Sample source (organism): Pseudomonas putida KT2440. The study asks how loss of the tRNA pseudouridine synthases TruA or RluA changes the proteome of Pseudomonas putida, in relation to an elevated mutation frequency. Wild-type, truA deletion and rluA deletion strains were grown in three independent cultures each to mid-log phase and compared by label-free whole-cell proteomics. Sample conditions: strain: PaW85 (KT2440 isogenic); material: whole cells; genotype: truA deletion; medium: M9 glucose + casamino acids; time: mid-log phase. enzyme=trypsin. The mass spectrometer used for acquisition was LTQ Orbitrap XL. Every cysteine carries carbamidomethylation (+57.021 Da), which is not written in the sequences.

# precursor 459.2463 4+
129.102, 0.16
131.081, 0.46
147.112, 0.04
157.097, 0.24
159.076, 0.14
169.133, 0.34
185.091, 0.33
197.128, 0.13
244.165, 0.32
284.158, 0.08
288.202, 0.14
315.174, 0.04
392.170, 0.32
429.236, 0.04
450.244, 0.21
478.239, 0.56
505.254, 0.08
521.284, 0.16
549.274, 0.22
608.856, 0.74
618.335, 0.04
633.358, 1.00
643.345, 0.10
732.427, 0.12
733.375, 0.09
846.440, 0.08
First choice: RGTYAPVDKLDLICGR
Reliability: 99%
Monoisotopic mass: 1832.9567 Da
Bonds covered: 8 of 15
Organism: Pseudomonas putida
Measured neutral mass: 1832.956 Da
Peaks accounted for:
315.174 b3
392.170 y3
429.236 y11 3+
450.244 a4
478.239 b4
505.254 y4
521.284 a5
549.274 b5
618.335 y5
643.345 y11 2+
733.375 y6
846.440 y7